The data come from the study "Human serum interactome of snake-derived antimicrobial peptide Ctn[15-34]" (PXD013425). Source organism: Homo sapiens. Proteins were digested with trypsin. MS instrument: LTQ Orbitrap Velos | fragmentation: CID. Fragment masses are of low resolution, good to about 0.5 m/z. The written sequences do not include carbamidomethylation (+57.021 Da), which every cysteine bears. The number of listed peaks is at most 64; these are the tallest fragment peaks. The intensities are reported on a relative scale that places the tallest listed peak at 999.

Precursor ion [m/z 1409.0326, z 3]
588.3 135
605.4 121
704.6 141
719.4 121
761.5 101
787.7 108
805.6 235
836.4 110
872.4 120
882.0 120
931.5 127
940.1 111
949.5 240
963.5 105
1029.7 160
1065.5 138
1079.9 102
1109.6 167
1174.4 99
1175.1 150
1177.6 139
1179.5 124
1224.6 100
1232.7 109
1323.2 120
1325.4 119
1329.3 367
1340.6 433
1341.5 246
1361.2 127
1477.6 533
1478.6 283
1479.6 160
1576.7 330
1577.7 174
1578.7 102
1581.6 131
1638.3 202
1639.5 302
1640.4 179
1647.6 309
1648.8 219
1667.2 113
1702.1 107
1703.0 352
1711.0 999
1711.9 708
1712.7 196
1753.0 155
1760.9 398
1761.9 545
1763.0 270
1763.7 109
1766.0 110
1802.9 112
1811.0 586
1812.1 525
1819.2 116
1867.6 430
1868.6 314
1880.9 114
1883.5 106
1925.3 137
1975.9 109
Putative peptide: LKHLIVTPSGCGEQNMIGMTPTVIAVHYLDETEQWEK
Match probability: 99%
Modifications: only the fixed ones
Calculated mass: 4224.0694 Da
Backbone bonds with an ion: 15 of 36
Measured neutral mass: 4224.076 Da
Stretches of unproven order: L1-L4, P8-M16, G18-V23, L29-D30, E31-T32, E33-W35, E36-K37
Matched peaks: y5 = 719.4, y7 = 949.5, y9 = 1177.6, y10 = 1340.6, y11 = 1477.6, y12 = 1576.7, y13 = 1647.6, y14 = 1760.9, y20++ = 1174.4, y30++ = 1711.0, y32++ = 1811.0, y33++ = 1867.6, b5 = 605.4, b6 = 704.6, b7 = 805.6, b16 = 1766.0, b17++ = 940.1, b25++ = 1325.4, b35++ = 1975.9, b5-NH3 = 588.3, y17++ or b10-NH3 = 1029.7, y28+++ or y18++ = 1079.9, y10 isotope = 1341.5, y11 isotope = 1478.6, y12 isotope = 1577.7